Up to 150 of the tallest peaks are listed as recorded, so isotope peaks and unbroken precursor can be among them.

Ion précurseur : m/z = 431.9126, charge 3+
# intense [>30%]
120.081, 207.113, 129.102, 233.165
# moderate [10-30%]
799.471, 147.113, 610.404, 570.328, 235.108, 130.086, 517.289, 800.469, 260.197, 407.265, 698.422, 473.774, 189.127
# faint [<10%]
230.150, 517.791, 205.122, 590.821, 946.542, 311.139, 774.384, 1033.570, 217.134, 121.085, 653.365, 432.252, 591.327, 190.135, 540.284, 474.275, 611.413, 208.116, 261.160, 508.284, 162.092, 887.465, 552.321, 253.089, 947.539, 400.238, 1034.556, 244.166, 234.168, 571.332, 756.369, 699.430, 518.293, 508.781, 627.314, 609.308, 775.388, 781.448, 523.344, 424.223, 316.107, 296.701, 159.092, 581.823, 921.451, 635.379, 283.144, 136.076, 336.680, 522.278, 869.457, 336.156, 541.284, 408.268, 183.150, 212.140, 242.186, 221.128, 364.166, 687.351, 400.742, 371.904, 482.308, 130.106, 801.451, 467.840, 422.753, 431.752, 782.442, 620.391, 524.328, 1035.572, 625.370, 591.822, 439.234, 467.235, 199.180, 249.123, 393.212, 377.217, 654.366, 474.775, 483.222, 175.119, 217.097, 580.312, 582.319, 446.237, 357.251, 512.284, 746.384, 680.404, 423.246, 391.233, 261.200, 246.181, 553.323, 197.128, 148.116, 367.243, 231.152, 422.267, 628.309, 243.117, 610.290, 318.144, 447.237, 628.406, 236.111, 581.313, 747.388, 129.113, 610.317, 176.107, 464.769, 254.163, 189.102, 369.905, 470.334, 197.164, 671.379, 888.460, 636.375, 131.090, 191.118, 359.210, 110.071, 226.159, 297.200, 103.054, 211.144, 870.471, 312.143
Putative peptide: LFSFTKYFLK
Chance of being right: 0.99
Mods: none | Chemical formula: C67H96N12O14 | Monoisotopic mass: 1292.7169 Da | Order not fixed by the main ion series: none
Matched peaks:
120.081,F immonium
121.085,F immonium M+1
129.102,y1-H2O
130.086,y1-NH3
130.106,y1-H2O M+1
131.090,y1-NH3 M+1
136.076,Y immonium
147.113,y1
148.116,y1 M+1
207.113,int(FS-CO)
208.116,int(FS-CO) M+1
212.140,int(TK-H2O)
217.097,int(FS-H2O)
221.128,int(FT-CO)
230.150,int(TK)
231.152,int(TK) M+1
233.165,a2
234.168,a2 M+1
235.108,int(FS)
236.111,int(FS) M+1
242.186,y2-H2O
249.123,int(FT)
260.197,y2
261.160,b2
261.200,y2 M+1
283.144,int(YF-CO)
311.139,int(YF)
312.143,int(YF) M+1
318.144,int(SFT-H2O)
336.156,int(SFT)
359.210,int(FTK-H2O)
377.217,int(FTK)
391.233,y6-H2O^2
393.212,int(TKY)
400.238,y6^2
400.742,y6^2 M+1
407.265,y3
408.268,y3 M+1
424.223,int(YFL)
439.234,int(KYF)
464.769,y7-H2O^2
473.774,y7^2
474.275,y7^2 M+1
474.775,y7^2 M+2
483.222,int(FSFT)
508.284,y8-H2O^2
508.781,y8-H2O^2 M+1
517.289,y8^2
517.791,y8^2 M+1
518.293,y8^2 M+2
540.284,int(FTKY)
541.284,int(FTKY) M+1
552.321,y4-H2O
553.323,y4-H2O M+1
570.328,y4
571.332,y4 M+1
581.823,y9-H2O^2
582.319,y9-H2O^2 M+1
590.821,y9^2
591.327,y9^2 M+1
698.422,y5
699.430,y5 M+1
799.471,y6
800.469,y6 M+1
869.457,b7-H2O
887.465,b7
946.542,y7
947.539,y7 M+1
1033.570,y8

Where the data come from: Experimental condition: run type: standard. The spectra were recorded with HCD fragmentation. These are synthetic peptides, not a digest.